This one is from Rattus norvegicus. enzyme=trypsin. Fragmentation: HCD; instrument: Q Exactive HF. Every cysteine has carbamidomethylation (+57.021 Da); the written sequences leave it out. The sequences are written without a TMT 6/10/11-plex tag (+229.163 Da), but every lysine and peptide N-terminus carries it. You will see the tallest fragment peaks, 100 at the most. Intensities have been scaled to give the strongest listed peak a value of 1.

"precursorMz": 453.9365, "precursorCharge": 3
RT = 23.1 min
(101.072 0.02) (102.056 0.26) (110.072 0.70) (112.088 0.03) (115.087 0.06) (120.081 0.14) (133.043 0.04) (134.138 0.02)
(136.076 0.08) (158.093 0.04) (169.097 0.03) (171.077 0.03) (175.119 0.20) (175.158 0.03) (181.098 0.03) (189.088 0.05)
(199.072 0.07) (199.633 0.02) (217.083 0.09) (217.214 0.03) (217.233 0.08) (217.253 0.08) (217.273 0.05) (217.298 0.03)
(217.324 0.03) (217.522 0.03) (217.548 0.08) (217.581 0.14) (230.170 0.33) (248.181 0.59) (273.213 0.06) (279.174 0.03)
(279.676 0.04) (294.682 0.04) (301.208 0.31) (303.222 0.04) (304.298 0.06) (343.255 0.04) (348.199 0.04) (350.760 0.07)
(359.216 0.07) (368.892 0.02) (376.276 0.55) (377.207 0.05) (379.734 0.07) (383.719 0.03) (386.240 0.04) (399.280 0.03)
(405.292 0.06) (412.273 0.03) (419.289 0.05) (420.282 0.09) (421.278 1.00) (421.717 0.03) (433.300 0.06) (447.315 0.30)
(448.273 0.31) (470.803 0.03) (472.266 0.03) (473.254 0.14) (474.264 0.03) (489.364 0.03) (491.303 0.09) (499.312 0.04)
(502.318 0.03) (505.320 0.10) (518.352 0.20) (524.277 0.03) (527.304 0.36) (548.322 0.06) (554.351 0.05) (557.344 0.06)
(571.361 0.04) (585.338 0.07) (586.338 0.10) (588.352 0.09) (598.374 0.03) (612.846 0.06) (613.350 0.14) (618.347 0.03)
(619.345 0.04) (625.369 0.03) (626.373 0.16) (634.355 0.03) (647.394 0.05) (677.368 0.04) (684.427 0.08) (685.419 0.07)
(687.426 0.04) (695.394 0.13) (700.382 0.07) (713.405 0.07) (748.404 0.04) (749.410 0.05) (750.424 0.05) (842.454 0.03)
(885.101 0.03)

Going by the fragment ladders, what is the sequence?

The neutral mass is 1358.788 Da for the 3+ precursor at m/z 453.9365.

y fragments, read from the C-terminus, starting with one water and one proton (19.018):
y1 376.276: +357.258 = K(+229.16)
y2 447.315: +71.039 = A
y3 518.352: +71.037 = A
y4 647.394: +129.042 = E
Subtract the last y ion from the whole peptide (MH+): 712.40 = a gap, left open

b ions: N-terminus first, starting mass one proton (1.007):
b1 301.208: +300.201 = A with the terminal +229.16
b3 527.304: +226.096 = a gap (could be E + P, in either order)
b4 626.373: +99.069 = V
b5 713.405: +87.032 = S
b6 842.454: +129.049 = E
What is left from the last b ion to MH+ less water: 499.33 = a gap, left open

That gives A[226.096 Da]VSEAAK; these steps do not settle the rest.

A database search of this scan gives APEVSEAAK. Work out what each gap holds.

PE weighs 226.095, for the gap of 226.096.
Whole peptide: calculated 1358.781 Da, measured 1358.788.

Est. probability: 99%
Identified fragments:
376.276 y1
447.315 y2
518.352 y3
647.394 y4
301.208 b1
527.304 b3
626.373 b4
713.405 b5
842.454 b6
695.394 b5-H2O
273.213 a1
499.312 a3
598.374 a4
102.056 imm(E)
230.170 intact tag